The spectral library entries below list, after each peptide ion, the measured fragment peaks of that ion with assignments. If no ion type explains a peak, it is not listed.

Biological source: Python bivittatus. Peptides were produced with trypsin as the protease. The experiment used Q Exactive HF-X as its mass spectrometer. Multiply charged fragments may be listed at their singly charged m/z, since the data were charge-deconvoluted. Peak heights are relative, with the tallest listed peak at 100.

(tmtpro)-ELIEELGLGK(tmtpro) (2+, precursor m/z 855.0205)
1709.0336 [100] (parent)
1275.7830 [5] (y_9)
1201.7006 [10] (b_8)
1162.7017 [6] (y_8)
1088.6158 [16] (b_7)
1049.6158 [12] (y_7)
1031.5955 [17] (b_6)
920.5737 [9] (y_6)
918.5097 [24] (b_5)
791.5309 [14] (y_5)
789.4676 [15] (b_4)
678.4473 [24] (y_4)
660.4247 [18] (b_3)
632.4304 [4] (a_3)
621.4256 [7] (y_3)
547.3410 [21] (b_2)
519.3464 [3] (a_2)
508.3412 [24] (y_2)
451.3196 [17] (y_1)
434.2569 [23] (b_1)
406.2617 [4] (a_1)
305.2142 [11] (cleaved tag)
Match confidence: very strong

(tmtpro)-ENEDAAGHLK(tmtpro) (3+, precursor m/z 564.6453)
1691.9207 [14] (parent)
1128.5240 [13] (b_8)
1100.5286 [15] (a_8)
991.4652 [53] (b_7)
934.4439 [24] (b_6)
906.4490 [3] (a_6)
900.5579 [4] (y_6)
863.4068 [31] (b_5)
835.4118 [3] (a_5)
829.5213 [10] (y_5)
792.3696 [57] (b_4)
758.4842 [22] (y_4)
701.4626 [29] (y_3)
677.3425 [15] (b_3)
548.3000 [12] (b_2)
451.3200 [72] (y_1)
450.7829 [5] (y_6²⁺)
434.2570 [13] (b_1)
305.2143 [11] (cleaved tag)
266.1247 [5] (internal-AGH)
251.1502 [6] (internal-HL)
223.1553 [7] (internal-HL-CO)
195.0877 [15] (internal-GH)
167.0928 [15] (internal-GH-CO)
110.0716 [100] (imm. H)
Match confidence: very strong